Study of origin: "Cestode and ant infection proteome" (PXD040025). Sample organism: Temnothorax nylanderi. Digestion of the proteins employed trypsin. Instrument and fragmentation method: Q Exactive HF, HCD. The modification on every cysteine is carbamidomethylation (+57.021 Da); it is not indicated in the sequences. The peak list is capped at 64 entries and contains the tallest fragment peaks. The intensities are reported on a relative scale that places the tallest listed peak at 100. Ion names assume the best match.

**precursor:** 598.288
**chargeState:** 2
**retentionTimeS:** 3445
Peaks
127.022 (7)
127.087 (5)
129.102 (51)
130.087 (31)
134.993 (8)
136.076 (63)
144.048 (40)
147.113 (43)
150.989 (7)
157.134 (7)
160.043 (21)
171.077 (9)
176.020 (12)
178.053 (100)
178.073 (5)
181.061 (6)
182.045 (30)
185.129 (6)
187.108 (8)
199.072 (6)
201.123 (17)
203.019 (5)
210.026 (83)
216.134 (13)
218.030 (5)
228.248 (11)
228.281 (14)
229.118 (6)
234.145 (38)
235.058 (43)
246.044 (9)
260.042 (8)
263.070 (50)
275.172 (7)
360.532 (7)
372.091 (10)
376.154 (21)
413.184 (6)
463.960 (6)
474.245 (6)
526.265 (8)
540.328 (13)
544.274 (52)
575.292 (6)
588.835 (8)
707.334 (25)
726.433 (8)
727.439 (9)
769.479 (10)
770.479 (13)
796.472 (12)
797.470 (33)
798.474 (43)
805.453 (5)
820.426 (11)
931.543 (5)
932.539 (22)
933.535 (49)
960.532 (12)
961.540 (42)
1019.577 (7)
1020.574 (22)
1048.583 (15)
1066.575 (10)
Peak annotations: y1 +K 147.113, y3 +GA 275.172, y6 +PGD 544.274, y7 +Y 707.334, y8 +L 820.426, b2 +DM[Oxidation] 263.070, b3 +L 376.154, y1-H2O 129.102, y1-NH3 130.087, y2-NH3 201.123, y6-H2O 526.265, b2-CH4SO 199.072, imm(Y) 136.076
Best match: DM[Oxidation]LLYPGDGAK
P(correct): 99%
Other candidates: none close
Elemental formula: C52H82N12O18S; Theoretical neutral mass: 1194.5591 Da; Matched intensity: 30%; Cleavages seen: 6 of 10; Neutral mass: 1194.561 Da; Stretches of unproven order: D1-M2, P6-D8, G9-A10